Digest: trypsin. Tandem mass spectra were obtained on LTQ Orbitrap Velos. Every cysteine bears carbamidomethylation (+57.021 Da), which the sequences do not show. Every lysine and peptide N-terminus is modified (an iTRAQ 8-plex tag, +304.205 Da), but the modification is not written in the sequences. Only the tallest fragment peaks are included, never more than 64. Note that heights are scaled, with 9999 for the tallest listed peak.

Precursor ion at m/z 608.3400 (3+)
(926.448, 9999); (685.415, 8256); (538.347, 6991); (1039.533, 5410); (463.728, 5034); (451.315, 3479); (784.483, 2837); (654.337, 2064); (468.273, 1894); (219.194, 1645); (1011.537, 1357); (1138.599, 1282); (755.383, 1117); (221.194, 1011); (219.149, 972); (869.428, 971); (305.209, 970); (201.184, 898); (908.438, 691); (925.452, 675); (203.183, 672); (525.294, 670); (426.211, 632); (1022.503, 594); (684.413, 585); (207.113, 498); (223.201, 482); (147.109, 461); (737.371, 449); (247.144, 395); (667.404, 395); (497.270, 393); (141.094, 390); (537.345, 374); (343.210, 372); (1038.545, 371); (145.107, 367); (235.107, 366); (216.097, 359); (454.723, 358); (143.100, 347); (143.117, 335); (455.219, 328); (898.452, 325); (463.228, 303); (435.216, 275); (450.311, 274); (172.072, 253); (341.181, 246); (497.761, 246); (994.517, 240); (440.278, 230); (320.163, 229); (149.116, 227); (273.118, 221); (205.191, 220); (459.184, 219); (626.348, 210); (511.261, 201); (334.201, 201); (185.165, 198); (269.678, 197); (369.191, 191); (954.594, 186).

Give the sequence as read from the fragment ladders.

Precursor neutral mass is 1821.998 Da (m/z 608.3400, charge state 3+).

y series (read from the C-terminus; start 19.018, water plus a proton):
y1 451.315: +432.297 = K(+304.21)
y2 538.347: +87.032 = S
y3 685.415: +147.068 = F
y4 784.483: +99.068 = V
y6 954.594: +170.111 = a gap, perhaps A + V, or G + L/I
From the last y ion up to MH+: 868.41 = a gap (residues unknown)

b ions: N-terminus first, starting mass one proton (1.007):
b1 468.273: +467.266 = Y with the terminal +304.21
b2 525.294: +57.021 = G
b3 654.337: +129.043 = E
b4 755.383: +101.046 = T
b5 869.428: +114.045 = N
b6 926.448: +57.020 = G
b7 1039.533: +113.085 = L/I
b8 1138.599: +99.066 = V
From the last b ion to the whole peptide (MH+ - H2O): 666.40 = a gap (residues unknown)

matched_peptide = YGETNGLVFSK; calculated_mass = 1822.009 Da. These steps cannot tell L from I.

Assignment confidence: 99%
Fragment ions:
m/z 172.07: internal NG
m/z 207.11: internal FS-CO
m/z 216.10: internal TN
m/z 219.15: internal VF-CO
m/z 235.11: internal FS
m/z 247.14: internal VF
m/z 269.68: y_2++
m/z 273.12: internal TNG
m/z 305.21: intact tag
m/z 343.21: y_3++
m/z 440.28: a_1
m/z 451.32: y_1
m/z 468.27: b_1
m/z 525.29: b_2
m/z 538.35: y_2
m/z 626.35: a_3
m/z 654.34: b_3
m/z 667.40: y_3-H2O
m/z 685.42: y_3
m/z 737.37: b_4-H2O
m/z 755.38: b_4
m/z 784.48: y_4
m/z 869.43: b_5
m/z 898.45: a_6
m/z 908.44: b_6-H2O
m/z 926.45: b_6
m/z 954.59: y_6
m/z 1011.54: a_7
m/z 1022.50: b_7-NH3
m/z 1039.53: b_7
m/z 1138.60: b_8